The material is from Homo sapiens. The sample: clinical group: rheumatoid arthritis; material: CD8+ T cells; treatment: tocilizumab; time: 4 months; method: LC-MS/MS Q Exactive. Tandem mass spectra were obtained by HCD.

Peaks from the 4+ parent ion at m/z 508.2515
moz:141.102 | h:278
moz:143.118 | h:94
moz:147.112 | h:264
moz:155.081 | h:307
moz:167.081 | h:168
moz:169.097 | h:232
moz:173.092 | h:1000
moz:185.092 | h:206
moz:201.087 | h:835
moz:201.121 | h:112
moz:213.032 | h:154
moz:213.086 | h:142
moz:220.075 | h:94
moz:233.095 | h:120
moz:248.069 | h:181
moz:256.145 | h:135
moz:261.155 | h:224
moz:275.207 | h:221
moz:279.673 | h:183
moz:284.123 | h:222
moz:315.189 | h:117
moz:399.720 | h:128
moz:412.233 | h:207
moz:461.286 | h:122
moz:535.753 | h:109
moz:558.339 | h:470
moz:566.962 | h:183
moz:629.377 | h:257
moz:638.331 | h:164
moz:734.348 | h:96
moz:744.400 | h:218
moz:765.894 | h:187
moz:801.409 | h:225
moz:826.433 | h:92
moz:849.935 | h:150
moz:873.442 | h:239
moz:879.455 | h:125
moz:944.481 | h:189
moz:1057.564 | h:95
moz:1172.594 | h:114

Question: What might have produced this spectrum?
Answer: {"AEMPATEKDLAEDAPWKK": "99%"}

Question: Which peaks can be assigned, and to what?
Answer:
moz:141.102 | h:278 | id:internal PA-CO
moz:143.118 | h:94 | id:?
moz:147.112 | h:264 | id:y1
moz:155.081 | h:307 | id:?
moz:167.081 | h:168 | id:?
moz:169.097 | h:232 | id:internal PA
moz:173.092 | h:1000 | id:a2
moz:185.092 | h:206 | id:?
moz:201.087 | h:835 | id:b2
moz:201.121 | h:112 | id:?
moz:213.032 | h:154 | id:?
moz:213.086 | h:142 | id:?
moz:220.075 | h:94 | id:?
moz:233.095 | h:120 | id:?
moz:248.069 | h:181 | id:?
moz:256.145 | h:135 | id:?
moz:261.155 | h:224 | id:?
moz:275.207 | h:221 | id:y2
moz:279.673 | h:183 | id:y4++
moz:284.123 | h:222 | id:internal DAP
moz:315.189 | h:117 | id:y5++
moz:399.720 | h:128 | id:?
moz:412.233 | h:207 | id:internal PWK
moz:461.286 | h:122 | id:y3
moz:535.753 | h:109 | id:?
moz:558.339 | h:470 | id:y4
moz:566.962 | h:183 | id:y15+++
moz:629.377 | h:257 | id:y5
moz:638.331 | h:164 | id:?
moz:734.348 | h:96 | id:?
moz:744.400 | h:218 | id:y6
moz:765.894 | h:187 | id:y13++
moz:801.409 | h:225 | id:y14++
moz:826.433 | h:92 | id:?
moz:849.935 | h:150 | id:y15++
moz:873.442 | h:239 | id:y7
moz:879.455 | h:125 | id:?
moz:944.481 | h:189 | id:y8
moz:1057.564 | h:95 | id:y9
moz:1172.594 | h:114 | id:y10

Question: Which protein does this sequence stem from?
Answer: Filamin-A (FLNA, P21333), residues 26 to 43.

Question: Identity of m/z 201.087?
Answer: The peak at m/z 201.087 is the ion b2, which here means the first 2 residues (AE), charge 1+.

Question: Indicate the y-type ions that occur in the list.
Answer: y1, y2, y3, y4, y5, y6, y7, y8, y9, y10, y13, y14 and y15.